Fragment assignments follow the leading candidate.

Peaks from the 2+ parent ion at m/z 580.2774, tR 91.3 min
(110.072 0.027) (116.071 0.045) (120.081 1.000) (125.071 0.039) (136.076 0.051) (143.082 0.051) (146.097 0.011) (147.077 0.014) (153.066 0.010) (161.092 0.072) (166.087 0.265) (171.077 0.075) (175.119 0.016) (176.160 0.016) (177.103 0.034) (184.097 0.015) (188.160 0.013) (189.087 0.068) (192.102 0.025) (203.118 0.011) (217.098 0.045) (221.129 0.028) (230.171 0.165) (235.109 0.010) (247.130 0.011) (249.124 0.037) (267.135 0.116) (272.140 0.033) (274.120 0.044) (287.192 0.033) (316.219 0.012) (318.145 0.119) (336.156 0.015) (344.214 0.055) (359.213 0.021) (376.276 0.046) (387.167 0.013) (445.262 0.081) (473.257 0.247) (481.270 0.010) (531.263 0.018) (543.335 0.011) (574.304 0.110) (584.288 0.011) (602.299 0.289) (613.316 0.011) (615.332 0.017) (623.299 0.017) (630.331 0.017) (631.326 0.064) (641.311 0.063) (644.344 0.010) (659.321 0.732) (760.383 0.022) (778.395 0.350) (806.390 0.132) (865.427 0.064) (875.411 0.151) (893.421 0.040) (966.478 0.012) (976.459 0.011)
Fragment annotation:
  120.081 imm. F
  659.321 b(5)
  778.395 a(6)
  602.299 b(4)
  166.087 y(1)
  473.257 b(3)
  230.171 whole tag
  875.411 b(7)-H2O
  806.390 b(6)
  267.135 y(2)
  574.304 a(4)
  445.262 a(3)
  171.077 int ST-H2O
  161.092 int ST-CO
  189.087 int ST
  865.427 a(7)
  631.326 a(5)
  641.311 b(5)-H2O
  344.214 b(2)
  217.098 int FS-H2O
  893.421 b(7)
  249.124 y(2)-H2O
  287.192 b(1)
  336.156 y(3)-H2O
  316.219 a(2)
  584.288 b(4)-H2O
  976.459 b(8)-H2O
  235.109 int FS
First choice: [TMT6plex]-GGEEGFSTF
ID confidence: almost certain
Other possibilities: none in contention
Precursor mass error: +0.6 ppm; Cleavages seen: 8 of 8; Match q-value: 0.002; Precursor neutral mass: 1158.540 Da; Termini: one end was not made by the enzyme; Stretches of unproven order: none

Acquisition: Organism(s): Saccharomyces cerevisiae. Conditions of this sample: strain: BY4743 (diploid); material: isolated nuclei. enzyme=trypsin. These spectra were measured on Q Exactive.